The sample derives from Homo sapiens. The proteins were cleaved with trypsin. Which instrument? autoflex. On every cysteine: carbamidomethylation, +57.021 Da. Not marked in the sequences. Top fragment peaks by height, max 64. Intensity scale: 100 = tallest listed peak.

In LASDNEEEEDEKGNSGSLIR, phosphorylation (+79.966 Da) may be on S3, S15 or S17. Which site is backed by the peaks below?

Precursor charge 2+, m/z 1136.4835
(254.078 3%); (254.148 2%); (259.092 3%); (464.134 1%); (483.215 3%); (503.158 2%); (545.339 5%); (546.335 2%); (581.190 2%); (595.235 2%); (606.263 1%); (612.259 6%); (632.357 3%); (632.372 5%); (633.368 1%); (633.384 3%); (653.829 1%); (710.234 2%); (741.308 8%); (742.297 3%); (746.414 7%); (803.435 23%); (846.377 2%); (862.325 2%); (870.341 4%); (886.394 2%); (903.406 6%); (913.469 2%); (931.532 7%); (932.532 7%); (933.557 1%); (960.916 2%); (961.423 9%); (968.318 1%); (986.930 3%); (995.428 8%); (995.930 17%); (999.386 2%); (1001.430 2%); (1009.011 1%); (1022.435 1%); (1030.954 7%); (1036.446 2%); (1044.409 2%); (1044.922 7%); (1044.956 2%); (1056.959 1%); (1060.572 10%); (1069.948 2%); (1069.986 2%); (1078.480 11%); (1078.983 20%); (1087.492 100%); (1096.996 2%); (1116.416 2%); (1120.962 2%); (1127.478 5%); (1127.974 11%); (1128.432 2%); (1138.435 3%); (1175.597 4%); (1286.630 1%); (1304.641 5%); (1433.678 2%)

Compatible with y7 at 746.414, y8 at 803.435 and y10 at 1060.572: S3. Not compatible: S15. Supporting ion data: y7 at 746.414, y8 at 803.435 and y10 at 1060.572. Fit: S3, not S17. The modification is located at S3, i.e. LAS[+79.9663]DNEEEEDEKGNSGSLIR.

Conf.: high, 99%
Peak identities: 1087.492: p-H3PO4(2+), 803.435: y8, 995.930: y18-H3PO4(2+) M+1, 1127.974: p-NH3(2+), 1060.572: y10, 741.308: b7-H3PO4, 995.428: y18-H3PO4(2+), 746.414: y7, 1030.954: y19-H3PO4(2+), 932.532: y9 M+1, 931.532: y9, 903.406: y16(2+), 612.259: b6-H3PO4, 1127.478: p-H2O(2+), 1304.641: y12, 545.339: y5, 632.372: y6, 1175.597: y11, 870.341: b8-H3PO4, 483.215: b5-H3PO4, 259.092: int EE, 710.234: b6, 581.190: b5, 1433.678: y13, 254.148: b3-H3PO4, 960.916: y17(2+), 999.386: b9-H3PO4, 1044.409: y18(2+), 503.158: int EEED, 846.377: y15(2+), 968.318: b8, 1286.630: y12-H2O